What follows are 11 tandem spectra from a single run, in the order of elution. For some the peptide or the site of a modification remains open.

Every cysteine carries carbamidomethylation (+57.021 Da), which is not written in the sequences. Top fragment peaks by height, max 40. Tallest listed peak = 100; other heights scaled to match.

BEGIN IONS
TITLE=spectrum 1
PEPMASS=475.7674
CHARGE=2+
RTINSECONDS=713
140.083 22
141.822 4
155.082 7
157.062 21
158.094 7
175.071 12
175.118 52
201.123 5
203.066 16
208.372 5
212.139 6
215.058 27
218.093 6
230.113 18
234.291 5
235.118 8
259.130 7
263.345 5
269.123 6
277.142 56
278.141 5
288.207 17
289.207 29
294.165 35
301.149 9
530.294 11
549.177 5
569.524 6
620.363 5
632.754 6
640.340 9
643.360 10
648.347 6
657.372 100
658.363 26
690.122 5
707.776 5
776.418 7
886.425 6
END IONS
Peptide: HRPGSLQR (leaning)
Peaks accounted for: {"y1 +R": 175.118, "y6": 657.372, "b2 +HR": 294.165, "b6": 648.347, "b7 +Q": 776.418, "y1-NH3": 158.094, "y6-NH3": 640.340, "b2-NH3": 277.142, "a6": 620.363, "internal PG": 155.082, "internal SL": 201.123}

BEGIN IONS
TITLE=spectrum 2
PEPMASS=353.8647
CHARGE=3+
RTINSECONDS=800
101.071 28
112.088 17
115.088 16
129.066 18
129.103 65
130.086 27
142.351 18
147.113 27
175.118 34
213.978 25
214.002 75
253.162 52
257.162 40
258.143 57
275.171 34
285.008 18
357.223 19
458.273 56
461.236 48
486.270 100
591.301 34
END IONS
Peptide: LRSELADQK (confident)
Peaks accounted for: {"y1 +K": 147.113, "y2 +Q": 275.171, "y4 +AD": 461.236, "b3 +LRS": 357.223, "b4 +E": 486.270, "y1-H2O": 129.103, "y1-NH3": 130.086, "y2-H2O": 257.162, "y2-NH3": 258.143, "a4": 458.273, "imm. Q": 101.071, "imm. R-NH3": 112.088}

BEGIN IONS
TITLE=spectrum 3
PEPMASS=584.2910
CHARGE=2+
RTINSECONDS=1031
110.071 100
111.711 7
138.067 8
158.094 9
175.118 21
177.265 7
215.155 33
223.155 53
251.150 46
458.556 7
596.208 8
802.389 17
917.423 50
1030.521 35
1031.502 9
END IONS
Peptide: HLDENAALER (fairly confident)
Peaks accounted for: {"y1 +R": 175.118, "y8": 917.423, "y9 +L": 1030.521, "b2 +HL": 251.150, "y1-NH3": 158.094, "a2": 223.155, "imm. H": 110.071}

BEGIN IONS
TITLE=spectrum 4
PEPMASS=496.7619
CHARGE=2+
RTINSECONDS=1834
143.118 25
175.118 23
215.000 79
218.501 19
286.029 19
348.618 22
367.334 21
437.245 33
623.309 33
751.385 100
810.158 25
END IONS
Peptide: AGLGAADYVR (fairly confident)
Peaks accounted for: {"y1 +R": 175.118, "y3 +YV": 437.245, "y5 +AD": 623.309, "y7 +GA": 751.385}

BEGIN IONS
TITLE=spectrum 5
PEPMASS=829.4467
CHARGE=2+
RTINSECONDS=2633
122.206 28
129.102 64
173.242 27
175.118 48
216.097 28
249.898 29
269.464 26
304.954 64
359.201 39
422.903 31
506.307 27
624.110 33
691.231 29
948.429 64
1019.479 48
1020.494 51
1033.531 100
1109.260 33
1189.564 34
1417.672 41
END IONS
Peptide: KINIAVAPLCNAMSR (fairly confident)
Peaks accounted for: {"y1 +R": 175.118, "y8": 948.429, "y9 +A": 1019.479, "y11 +AV": 1189.564}

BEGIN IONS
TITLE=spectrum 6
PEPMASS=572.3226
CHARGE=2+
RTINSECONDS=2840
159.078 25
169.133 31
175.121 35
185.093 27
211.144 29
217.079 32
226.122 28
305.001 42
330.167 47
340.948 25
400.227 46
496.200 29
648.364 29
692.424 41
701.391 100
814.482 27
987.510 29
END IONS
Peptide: TDLLSTLPQR (confident)
Peaks accounted for: {"y1 +R": 175.121, "y3 +PQ": 400.227, "y6 +STL": 701.391, "y7 +L": 814.482, "b2 +TD": 217.079, "b3 +L": 330.167, "internal LP": 211.144}

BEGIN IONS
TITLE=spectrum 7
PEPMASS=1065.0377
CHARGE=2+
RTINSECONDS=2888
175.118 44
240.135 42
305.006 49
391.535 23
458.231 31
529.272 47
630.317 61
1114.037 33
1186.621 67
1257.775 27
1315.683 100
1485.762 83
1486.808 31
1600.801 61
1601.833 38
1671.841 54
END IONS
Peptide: EKEAADGIEGSVTVLTAGPER (fairly confident)
Peaks accounted for: {"y1 +R": 175.118, "y6": 630.317, "y13": 1315.683, "b16": 1600.801, "b17 +A": 1671.841, "b2-H2O": 240.135}

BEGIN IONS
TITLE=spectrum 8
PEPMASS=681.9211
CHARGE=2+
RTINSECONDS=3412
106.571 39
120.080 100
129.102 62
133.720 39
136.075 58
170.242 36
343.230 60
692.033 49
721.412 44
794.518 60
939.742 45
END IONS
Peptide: AAIEALGPIALPVK (tentative)
Peaks accounted for: {"y3 +PVK": 343.230, "y8": 794.518, "y1-H2O": 129.102}

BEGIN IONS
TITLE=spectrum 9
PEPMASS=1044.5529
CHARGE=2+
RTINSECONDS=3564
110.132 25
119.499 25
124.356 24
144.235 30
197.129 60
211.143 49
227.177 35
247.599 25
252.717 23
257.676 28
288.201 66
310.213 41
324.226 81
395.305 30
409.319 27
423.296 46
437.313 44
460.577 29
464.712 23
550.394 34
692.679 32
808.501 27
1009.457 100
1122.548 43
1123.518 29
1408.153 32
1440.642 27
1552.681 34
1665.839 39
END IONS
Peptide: VPLLLLDSDIPENEHDLR (fairly confident)
Peaks accounted for: {"y2 +LR": 288.201, "y8": 1009.457, "y9 +I": 1122.548, "y14": 1665.839, "b2 +VP": 197.129, "b3 +L": 310.213, "b4 +L": 423.296, "internal PLL": 324.226, "internal PLLL": 437.313, "internal PLLLL": 550.394}

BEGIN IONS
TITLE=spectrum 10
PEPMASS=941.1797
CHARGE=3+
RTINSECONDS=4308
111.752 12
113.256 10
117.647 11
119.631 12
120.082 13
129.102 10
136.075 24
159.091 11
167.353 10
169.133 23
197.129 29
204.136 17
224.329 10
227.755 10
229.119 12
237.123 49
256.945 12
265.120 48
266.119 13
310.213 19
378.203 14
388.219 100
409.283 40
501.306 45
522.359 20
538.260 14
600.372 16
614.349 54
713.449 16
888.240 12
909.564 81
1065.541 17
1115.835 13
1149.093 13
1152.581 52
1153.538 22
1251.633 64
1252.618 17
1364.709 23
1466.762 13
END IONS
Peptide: TYLNFDKVETLGTSTEIPVLVLPSGK (fairly confident)
Peaks accounted for: {"y2 +GK": 204.136, "y4 +PS": 388.219, "y5 +L": 501.306, "y6 +V": 600.372, "y7 +L": 713.449, "y9 +PV": 909.564, "b2 +TY": 265.120, "b3 +L": 378.203, "y1-H2O": 129.102, "a2": 237.123, "internal PV-CO": 169.133, "internal PV": 197.129, "internal VE": 229.119, "internal IPV": 310.213, "internal PVLV": 409.283, "imm. F": 120.082, "imm. Y": 136.075}

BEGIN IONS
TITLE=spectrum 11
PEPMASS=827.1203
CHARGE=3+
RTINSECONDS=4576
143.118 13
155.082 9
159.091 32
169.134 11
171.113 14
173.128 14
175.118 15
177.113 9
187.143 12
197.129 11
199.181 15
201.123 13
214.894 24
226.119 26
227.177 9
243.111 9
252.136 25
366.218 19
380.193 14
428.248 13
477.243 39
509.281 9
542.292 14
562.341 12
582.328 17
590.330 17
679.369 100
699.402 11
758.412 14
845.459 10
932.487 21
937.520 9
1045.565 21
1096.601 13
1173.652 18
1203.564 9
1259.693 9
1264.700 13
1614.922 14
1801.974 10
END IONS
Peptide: LSGGQVVEAVRPAPPVGWPPGPQLA (fairly confident)
Peaks accounted for: {"y4": 428.248, "y6 +PG": 582.328, "y7 +P": 679.369, "b2 +LS": 201.123, "b6": 542.292, "b11": 1096.601, "b13 +PA": 1264.700, "b17": 1614.922, "a2": 173.128, "internal GGQ": 243.111, "internal PPG": 252.136, "internal PGPQ": 380.193, "internal PPGPQ": 477.243, "internal PPGPQL": 590.330, "imm. W": 159.091}

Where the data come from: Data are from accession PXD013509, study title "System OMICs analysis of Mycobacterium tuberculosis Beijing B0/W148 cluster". Organism of origin: Mycobacterium tuberculosis. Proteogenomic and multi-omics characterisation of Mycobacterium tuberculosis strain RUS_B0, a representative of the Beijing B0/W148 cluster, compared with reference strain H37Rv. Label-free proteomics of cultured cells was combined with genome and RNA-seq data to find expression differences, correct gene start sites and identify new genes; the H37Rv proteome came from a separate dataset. Sample conditions: material: cells; medium: Middlebrook 7H9 with OADC; extract: whole-cell lysate, in-gel trypsin digest. Proteolysis: trypsin. The mass spectrometer used for acquisition was Q Exactive.